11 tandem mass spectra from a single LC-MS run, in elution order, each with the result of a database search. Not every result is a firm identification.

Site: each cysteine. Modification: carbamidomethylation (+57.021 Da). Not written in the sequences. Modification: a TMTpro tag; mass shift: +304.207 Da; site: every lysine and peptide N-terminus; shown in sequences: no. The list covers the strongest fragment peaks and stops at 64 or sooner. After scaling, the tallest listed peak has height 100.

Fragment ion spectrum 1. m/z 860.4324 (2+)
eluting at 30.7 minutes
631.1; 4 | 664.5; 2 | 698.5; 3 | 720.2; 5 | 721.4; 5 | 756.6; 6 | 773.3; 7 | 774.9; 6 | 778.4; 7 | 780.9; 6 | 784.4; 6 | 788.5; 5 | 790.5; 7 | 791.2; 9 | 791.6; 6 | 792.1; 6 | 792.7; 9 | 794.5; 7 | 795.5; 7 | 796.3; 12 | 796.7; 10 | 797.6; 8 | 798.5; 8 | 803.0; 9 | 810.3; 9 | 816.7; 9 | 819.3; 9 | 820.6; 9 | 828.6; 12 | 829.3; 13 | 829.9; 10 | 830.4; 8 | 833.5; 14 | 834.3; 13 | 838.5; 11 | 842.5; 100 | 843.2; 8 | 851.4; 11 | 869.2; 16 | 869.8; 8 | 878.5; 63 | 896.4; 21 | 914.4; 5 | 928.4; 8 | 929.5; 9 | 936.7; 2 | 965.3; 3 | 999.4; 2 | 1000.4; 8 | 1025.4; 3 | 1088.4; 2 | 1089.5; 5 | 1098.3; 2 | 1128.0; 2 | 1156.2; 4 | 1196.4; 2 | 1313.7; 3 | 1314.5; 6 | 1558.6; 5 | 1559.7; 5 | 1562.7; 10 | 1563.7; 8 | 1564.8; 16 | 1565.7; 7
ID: TGTGVAHCPSSNAR at M+1 (65%)
Annotated peaks: 720.2 b5, 791.2 y7, 999.4 y9, 1088.4 b8, 1313.7 y13

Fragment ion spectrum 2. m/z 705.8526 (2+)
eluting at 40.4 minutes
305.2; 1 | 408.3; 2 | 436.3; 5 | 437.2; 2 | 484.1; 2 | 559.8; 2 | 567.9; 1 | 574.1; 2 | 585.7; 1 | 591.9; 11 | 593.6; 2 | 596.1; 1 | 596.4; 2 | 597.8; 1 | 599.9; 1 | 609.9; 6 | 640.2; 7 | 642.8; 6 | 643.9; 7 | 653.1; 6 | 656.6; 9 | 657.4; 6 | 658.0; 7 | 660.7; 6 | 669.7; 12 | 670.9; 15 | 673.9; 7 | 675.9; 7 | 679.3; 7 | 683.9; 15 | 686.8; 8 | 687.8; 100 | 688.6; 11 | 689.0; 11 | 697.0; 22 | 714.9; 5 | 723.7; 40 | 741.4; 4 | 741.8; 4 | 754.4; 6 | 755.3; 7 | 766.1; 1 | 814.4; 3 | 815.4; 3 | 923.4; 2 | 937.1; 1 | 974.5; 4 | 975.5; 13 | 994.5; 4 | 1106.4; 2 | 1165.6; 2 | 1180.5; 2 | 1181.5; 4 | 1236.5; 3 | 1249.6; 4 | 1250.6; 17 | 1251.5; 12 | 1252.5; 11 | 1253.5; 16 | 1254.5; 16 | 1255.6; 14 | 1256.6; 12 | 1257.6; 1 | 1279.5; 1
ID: MCGTPAAGNAR at M+1 (45%)
Annotated peaks: 408.3 a1, 436.3 b1, 437.2 b1 isotope, 653.1 b3, 656.6 y7, 754.4 b4, 814.4 y9, 974.5 y10, 975.5 b7-H2O

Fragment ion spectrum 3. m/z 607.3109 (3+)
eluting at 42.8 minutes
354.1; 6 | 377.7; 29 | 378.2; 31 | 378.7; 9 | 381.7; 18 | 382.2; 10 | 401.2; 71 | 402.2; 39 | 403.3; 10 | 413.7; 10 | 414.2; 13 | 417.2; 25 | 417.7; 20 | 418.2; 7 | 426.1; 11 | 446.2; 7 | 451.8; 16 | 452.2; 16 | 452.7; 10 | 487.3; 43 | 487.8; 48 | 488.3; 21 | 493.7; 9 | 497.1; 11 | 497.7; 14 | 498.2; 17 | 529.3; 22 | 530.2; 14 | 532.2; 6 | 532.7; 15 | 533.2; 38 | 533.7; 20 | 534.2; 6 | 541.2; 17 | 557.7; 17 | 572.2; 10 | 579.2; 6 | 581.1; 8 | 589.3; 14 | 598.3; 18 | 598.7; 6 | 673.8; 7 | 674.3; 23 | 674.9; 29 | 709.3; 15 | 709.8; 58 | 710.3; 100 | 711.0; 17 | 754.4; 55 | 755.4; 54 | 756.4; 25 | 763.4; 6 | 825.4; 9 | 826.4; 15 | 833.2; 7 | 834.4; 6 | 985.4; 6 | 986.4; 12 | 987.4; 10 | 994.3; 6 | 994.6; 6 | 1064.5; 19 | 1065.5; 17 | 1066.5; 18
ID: VTGEAACAPQGAPER at M+2 (85%)
Elemental formula: C69[13C]7H125N21[15N]2O26S; Share of listed intensity explained: 30%; Residues the ladder does not order: V1-A6, P9-Q10, P13-R15
Annotated peaks: 378.2 y7++, 401.2 y3, 487.3 b2-H2O, 493.7 y9++, 497.1 b7++, 529.3 y5, 533.2 b8++, 673.8 b11++, 709.8 b12++, 754.4 y7, 825.4 y8, 985.4 y9, 1064.5 b8

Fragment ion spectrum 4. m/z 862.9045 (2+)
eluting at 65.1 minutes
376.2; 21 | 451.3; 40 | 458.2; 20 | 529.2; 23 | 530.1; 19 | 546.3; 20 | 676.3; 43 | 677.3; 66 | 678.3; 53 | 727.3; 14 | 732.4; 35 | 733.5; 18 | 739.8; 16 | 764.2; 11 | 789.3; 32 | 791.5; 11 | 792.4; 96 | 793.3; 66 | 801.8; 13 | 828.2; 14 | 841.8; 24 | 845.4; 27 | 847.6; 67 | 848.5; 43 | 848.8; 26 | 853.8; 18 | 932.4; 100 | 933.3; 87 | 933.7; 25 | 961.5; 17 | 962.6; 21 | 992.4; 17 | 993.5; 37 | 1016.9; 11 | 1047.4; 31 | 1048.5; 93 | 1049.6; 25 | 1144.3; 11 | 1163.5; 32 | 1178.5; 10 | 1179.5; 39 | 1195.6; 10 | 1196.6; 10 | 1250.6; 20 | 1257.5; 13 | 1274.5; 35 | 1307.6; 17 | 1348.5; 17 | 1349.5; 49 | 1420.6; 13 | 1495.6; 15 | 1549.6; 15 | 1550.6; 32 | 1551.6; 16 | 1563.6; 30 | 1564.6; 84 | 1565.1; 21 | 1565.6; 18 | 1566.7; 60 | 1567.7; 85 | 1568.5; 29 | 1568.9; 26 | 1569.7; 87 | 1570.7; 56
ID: AWDDAEWAGGGER at M+1 (99%)
Elemental formula: C69[13C]7H107N19[15N]2O25; Share of listed intensity explained: 25%; Residues the ladder does not order: W2-D3, A5-E6, A8-G11
Annotated peaks: 376.2 b1, 458.2 y5-NH3, 529.2 y6-NH3, 546.3 y6, 677.3 b3, 732.4 y7, 733.5 y7 isotope, 792.4 b4, 845.4 b5-H2O, 932.4 y9, 992.4 b6, 1047.4 y10, 1178.5 b7, 1348.5 y12, 1420.6 b11, 1549.6 b12

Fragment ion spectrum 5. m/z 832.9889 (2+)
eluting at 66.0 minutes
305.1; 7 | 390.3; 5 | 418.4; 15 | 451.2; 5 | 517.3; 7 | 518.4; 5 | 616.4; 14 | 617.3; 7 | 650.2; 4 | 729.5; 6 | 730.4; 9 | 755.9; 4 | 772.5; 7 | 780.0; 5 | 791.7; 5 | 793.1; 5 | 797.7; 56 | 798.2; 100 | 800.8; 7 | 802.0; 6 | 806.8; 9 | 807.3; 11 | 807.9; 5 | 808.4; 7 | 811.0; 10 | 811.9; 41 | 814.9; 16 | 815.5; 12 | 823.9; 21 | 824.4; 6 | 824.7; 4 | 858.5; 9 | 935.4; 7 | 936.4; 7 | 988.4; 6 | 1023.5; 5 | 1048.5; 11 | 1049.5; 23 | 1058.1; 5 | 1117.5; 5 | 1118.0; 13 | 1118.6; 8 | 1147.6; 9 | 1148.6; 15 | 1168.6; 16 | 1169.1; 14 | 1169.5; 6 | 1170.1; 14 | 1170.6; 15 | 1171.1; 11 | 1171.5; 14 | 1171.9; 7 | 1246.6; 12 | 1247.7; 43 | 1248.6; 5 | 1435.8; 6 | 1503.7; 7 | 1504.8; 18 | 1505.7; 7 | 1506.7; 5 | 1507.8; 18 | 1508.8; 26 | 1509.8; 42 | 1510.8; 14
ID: IVVLQGTAGTSASR at M+1 (70%)
Annotated peaks: 390.3 a1, 418.4 b1, 517.3 b2, 616.4 b3, 617.3 b3 isotope, 729.5 b4, 807.3 y9, 935.4 y10, 1048.5 y11, 1147.6 y12, 1246.6 y13

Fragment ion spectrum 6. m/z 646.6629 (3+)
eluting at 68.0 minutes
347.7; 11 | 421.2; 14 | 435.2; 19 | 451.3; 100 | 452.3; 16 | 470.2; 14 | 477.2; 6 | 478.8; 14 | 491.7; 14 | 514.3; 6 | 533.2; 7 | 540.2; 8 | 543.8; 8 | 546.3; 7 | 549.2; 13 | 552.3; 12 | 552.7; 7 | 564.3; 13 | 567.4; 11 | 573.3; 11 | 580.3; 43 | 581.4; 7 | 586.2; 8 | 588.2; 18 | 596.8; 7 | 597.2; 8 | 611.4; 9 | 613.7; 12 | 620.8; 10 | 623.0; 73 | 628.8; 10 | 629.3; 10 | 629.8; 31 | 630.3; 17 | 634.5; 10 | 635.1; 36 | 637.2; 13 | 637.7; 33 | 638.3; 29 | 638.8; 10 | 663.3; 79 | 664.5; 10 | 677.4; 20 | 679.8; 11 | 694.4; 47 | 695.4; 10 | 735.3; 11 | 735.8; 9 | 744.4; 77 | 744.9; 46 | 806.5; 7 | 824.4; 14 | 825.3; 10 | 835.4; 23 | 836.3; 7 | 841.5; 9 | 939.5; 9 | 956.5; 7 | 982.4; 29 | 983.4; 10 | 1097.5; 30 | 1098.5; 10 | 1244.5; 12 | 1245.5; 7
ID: GDSVN(+0.98)GFDFNEK (90%)
Elemental formula: C73[13C]14H130N16[15N]4O29; Share of listed intensity explained: 70%; Residues the ladder does not order: G1-D2, N5-G6
Annotated peaks: 347.7 y3++, 421.2 y4++, 451.3 y1, 452.3 y1 isotope, 477.2 b2, 478.8 y5++, 491.7 b7++, 540.2 b8-H2O++, 546.3 b3-H2O, 549.2 b8++, 552.3 y6++, 564.3 b3, 580.3 y2, 581.4 y2 isotope, 613.7 b9-H2O++, 623.0 b9++, 629.3 y8-H2O++, 638.3 y8++, 663.3 b4, 664.5 b4 isotope, 677.4 y3-NH3, 679.8 b10++, 694.4 y3, 695.4 y3 isotope, 735.3 b11-H2O++, 744.4 b11++, 824.4 y4-NH3, 825.3 y4-NH3 isotope, 835.4 b6, 836.3 b6 isotope, 841.5 y4, 939.5 y5-NH3, 956.5 y5, 982.4 b7, 983.4 b7 isotope, 1097.5 b8, 1098.5 b8 isotope, 1244.5 b9, 1245.5 b9 isotope

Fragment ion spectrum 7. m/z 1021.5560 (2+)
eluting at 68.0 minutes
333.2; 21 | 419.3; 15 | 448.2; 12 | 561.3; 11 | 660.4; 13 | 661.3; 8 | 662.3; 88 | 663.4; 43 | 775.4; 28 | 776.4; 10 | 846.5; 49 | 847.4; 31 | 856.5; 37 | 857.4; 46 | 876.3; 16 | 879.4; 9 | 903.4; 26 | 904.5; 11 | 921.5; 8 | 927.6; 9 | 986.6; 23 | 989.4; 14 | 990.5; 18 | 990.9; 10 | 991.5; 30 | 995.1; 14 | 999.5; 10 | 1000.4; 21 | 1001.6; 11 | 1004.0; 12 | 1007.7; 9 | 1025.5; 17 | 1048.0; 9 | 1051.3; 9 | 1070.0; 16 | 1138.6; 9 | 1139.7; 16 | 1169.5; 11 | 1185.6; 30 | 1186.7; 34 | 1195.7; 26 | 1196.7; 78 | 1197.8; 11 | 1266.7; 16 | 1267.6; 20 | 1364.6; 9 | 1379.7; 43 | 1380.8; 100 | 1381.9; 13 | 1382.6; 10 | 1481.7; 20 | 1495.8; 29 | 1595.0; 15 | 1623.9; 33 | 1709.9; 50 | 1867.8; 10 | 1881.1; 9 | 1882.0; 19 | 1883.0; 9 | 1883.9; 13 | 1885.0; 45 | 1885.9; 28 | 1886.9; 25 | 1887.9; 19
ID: NGADLAGN(+0.98)PAPVVLDTGR (85%)
Elemental formula: C81[13C]7H145N23[15N]2O30; Share of listed intensity explained: 62%; Residues the ladder does not order: G2-A3, N8-P9, P11-V12, T16-G17
Annotated peaks: 333.2 y3, 419.3 b1, 448.2 y4, 561.3 y5, 660.4 y6, 662.3 b4, 663.4 b4 isotope, 775.4 b5, 776.4 b5 isotope, 846.5 b6, 847.4 b6 isotope, 856.5 y8, 903.4 b7, 904.5 b7 isotope, 927.6 y9, 990.5 a8, 1000.4 b8-H2O, 1139.7 y11, 1169.5 b10-NH3, 1186.7 b10, 1196.7 y12, 1197.8 y12 isotope, 1266.7 b11-NH3, 1267.6 y13, 1364.6 b12-H2O, 1380.8 y14, 1381.9 y14 isotope, 1481.7 b13, 1495.8 y15, 1595.0 b14, 1623.9 y17, 1709.9 b15, 1867.8 b17

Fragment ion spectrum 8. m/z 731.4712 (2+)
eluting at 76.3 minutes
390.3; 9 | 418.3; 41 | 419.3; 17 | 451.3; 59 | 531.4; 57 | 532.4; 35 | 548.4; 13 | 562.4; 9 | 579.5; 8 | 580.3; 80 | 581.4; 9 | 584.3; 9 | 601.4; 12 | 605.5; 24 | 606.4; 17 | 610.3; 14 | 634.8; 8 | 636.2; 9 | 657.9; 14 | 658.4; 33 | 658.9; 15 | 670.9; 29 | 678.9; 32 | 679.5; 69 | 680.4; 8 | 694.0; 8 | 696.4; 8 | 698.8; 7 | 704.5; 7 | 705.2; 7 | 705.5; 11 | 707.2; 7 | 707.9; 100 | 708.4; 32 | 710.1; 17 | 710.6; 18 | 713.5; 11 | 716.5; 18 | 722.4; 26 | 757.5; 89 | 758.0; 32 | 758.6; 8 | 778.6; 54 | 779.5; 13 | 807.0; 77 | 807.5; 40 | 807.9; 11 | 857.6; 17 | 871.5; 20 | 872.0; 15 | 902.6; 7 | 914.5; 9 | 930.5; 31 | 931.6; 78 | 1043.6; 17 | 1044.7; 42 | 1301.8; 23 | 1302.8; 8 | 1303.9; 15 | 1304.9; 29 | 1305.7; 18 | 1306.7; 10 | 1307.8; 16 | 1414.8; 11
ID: ILPEVGPK at M+1 (99%)
Elemental formula: C56[13C]14H119N11[15N]4O17; Share of listed intensity explained: 22%; Residues the ladder does not order: P3-E4
Annotated peaks: 390.3 a1, 418.3 b1, 451.3 y1, 531.4 b2, 548.4 y2, 605.5 y3, 704.5 y4, 757.5 b4, 930.5 y6, 1043.6 y7

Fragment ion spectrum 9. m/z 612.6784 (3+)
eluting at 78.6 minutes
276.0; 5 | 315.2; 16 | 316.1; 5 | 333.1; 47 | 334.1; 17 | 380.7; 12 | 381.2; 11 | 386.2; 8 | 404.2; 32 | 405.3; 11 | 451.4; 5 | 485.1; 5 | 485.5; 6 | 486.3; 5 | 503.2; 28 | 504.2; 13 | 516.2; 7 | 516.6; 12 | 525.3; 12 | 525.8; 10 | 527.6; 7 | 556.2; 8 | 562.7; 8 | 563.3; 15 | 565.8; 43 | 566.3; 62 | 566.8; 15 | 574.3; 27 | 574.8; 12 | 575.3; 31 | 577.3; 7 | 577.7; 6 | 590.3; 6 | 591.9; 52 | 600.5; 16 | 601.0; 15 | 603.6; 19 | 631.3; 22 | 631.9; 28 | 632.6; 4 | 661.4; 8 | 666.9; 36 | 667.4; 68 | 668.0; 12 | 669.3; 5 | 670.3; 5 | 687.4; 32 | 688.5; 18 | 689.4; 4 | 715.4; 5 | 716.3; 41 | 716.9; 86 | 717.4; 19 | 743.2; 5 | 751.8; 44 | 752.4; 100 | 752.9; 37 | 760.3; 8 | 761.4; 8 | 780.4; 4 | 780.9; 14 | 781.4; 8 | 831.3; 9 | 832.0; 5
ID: DAVAVSDSVLAVAGTR at M+1 (99%)
Elemental formula: C72[13C]7H136N20[15N]2O27; Share of listed intensity explained: 48%; Residues the ladder does not order: D1-V3, S6-S8, T15-R16
Annotated peaks: 276.0 y2, 315.2 y3-H2O, 333.1 y3, 386.2 y4-H2O, 404.2 y4, 405.3 y4 isotope, 503.2 y5, 516.2 b8-H2O++, 525.3 b8++, 565.8 b9-H2O++, 574.3 y6, 575.3 b9++, 590.3 b3, 631.3 b10++, 661.4 b4, 666.9 b11++, 670.3 y7-NH3, 687.4 y7, 688.5 y7 isotope, 716.9 b12++, 752.4 b13++, 760.3 b5, 780.9 b14++

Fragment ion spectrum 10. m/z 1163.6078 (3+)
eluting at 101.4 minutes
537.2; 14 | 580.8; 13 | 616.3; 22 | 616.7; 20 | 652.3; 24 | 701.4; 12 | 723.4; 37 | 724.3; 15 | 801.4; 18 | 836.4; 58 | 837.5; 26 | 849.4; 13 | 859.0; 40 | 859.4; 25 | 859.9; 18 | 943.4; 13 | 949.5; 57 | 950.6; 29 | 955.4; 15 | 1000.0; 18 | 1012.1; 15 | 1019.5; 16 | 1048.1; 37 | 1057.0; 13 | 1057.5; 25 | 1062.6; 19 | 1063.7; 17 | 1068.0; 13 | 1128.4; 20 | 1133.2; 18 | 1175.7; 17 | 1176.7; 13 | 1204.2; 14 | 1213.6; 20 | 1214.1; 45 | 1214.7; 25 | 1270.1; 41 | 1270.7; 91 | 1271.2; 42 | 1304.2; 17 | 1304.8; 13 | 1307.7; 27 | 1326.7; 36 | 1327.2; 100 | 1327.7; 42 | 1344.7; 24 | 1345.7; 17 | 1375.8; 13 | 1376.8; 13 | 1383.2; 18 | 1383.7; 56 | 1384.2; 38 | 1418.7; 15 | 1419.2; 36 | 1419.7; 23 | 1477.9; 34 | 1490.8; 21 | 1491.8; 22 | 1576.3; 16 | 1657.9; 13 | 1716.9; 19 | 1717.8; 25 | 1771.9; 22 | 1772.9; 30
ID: HFSQVGAEAIGAEDPALDAELIILADQAYR at M+1 (99%)
Elemental formula: C149[13C]7H244N38[15N]2O50; Share of listed intensity explained: 65%; Residues the ladder does not order: H1-E8, A12-E13, P15-L17, Q27-A28, Y29-R30
Annotated peaks: 537.2 y4, 580.8 b8++, 616.3 b9++, 652.3 y5, 701.4 b11++, 723.4 y6, 724.3 y6 isotope, 801.4 b13++, 836.4 y7, 837.5 y7 isotope, 859.0 b14++, 943.4 b16++ or b6-NH3, 949.5 y8, 950.6 y8 isotope, 1048.1 b18-H2O++, 1057.5 b18++, 1062.6 y9, 1175.7 y10, 1176.7 y10 isotope, 1214.1 b21++, 1214.7 b9-NH3, 1270.7 b22++, 1304.8 y11, 1327.2 b23++, 1327.7 b10-NH3, 1344.7 b10, 1345.7 b10 isotope, 1375.8 y12, 1376.8 y12 isotope, 1383.2 b24++, 1419.2 b25++, 1490.8 y13, 1491.8 y13 isotope, 1576.3 b28++, 1716.9 b14, 1717.8 b14 isotope, 1771.9 y16, 1772.9 y16 isotope

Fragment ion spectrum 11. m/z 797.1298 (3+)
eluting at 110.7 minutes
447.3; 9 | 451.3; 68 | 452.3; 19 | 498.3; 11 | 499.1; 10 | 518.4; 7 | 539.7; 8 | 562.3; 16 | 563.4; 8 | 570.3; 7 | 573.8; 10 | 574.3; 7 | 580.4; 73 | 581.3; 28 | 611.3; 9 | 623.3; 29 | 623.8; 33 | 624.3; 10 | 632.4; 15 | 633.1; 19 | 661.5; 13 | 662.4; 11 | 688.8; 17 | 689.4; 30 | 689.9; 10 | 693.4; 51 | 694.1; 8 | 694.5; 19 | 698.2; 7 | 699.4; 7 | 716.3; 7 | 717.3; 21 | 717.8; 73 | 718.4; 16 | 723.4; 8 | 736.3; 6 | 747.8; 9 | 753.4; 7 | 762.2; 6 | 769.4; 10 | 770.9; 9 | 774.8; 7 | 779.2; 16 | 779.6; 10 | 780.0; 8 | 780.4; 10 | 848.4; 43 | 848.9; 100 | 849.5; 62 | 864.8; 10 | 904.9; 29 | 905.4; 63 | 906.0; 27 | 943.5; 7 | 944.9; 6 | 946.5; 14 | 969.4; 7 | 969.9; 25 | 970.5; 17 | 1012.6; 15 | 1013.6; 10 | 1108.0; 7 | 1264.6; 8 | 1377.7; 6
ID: VGLGAM(+15.99)VESVLGYVLEK at M+1 (90%)
Elemental formula: C96[13C]14H184N20[15N]4O31S; Share of listed intensity explained: 51%; Residues the ladder does not order: V1-M6, V7-V10, Y13-V14
Annotated peaks: 451.3 y1, 452.3 y1 isotope, 573.8 b9-H2O++, 580.4 y2, 581.3 y2 isotope, 632.4 b10++, 689.4 b11++, 693.4 y3, 717.8 b12++, 770.9 y11++, 848.9 b14++, 849.5 b6, 905.4 b15++, 969.4 b16++, 1012.6 y6, 1013.6 y6 isotope

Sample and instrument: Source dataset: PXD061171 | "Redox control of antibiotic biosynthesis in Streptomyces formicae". Taxon: Streptomyces formicae. Sample conditions: material: whole-cell biomass; medium: SFM agar; time: 5 days growth. Digested with trypsin. Fragmentation was carried out by CID, with Orbitrap Eclipse as the instrument. Fragment m/z values are accurate only to about 0.5.